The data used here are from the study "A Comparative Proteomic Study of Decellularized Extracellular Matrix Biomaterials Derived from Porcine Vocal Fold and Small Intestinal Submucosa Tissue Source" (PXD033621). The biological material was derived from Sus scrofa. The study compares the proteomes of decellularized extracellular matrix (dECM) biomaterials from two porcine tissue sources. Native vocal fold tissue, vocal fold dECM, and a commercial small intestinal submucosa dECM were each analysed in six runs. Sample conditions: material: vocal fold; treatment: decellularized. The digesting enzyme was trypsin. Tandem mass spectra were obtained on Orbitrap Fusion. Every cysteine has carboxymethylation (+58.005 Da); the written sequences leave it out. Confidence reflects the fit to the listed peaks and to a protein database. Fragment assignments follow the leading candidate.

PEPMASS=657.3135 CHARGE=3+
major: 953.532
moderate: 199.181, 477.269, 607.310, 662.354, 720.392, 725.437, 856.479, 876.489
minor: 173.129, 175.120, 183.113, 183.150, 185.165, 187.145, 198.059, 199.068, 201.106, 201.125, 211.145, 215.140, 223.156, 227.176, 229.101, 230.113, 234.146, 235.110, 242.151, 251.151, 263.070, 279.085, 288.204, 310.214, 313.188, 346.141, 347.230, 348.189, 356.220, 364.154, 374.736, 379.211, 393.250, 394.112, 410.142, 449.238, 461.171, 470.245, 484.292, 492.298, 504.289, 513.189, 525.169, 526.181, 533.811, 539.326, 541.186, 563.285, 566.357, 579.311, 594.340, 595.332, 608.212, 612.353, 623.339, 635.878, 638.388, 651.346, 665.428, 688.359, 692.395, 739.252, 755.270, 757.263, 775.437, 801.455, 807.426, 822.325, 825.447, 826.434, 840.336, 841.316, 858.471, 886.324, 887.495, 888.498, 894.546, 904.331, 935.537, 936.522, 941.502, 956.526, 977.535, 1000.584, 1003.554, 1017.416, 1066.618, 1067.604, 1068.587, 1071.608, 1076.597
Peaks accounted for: 173.129: int IS-28, 183.113: int IS-18, 183.150: int LP-28, 201.106: int PM-28, 201.125: int IS, 211.145: int LP, 223.156: int HI-28, 229.101: int PM, 234.146: y2, 242.151: int LQ, 251.151: int HI, 279.085: b2, 346.141: int FDT-18, 347.230: y3, 364.154: int FDT, 379.211: int LQH, 394.112: b3, 470.245: int PMLQ, 477.269: y8^2+, 484.292: y4, 492.298: int LQHI, 513.189: a4, 533.811: y9^2+, 541.186: b4, 594.340: y5-18, 595.332: y5-17, 607.310: int PMLQH, 612.353: y5, 720.392: int PMLQHI, 725.437: y6, 739.252: b6-18, 757.263: b6, 840.336: b7-64, 856.479: y7, 886.324: b7-18, 904.331: b7, 953.532: y8, 1017.416: b8, 1066.618: y9
Proposed peptide: M[+15.9949]MDFDTFLPMLQHISK [65%] / MM[+15.9949]DFDTFLPMLQHISK [35%]
Localization is not certain.
Observed mass: 1968.919 Da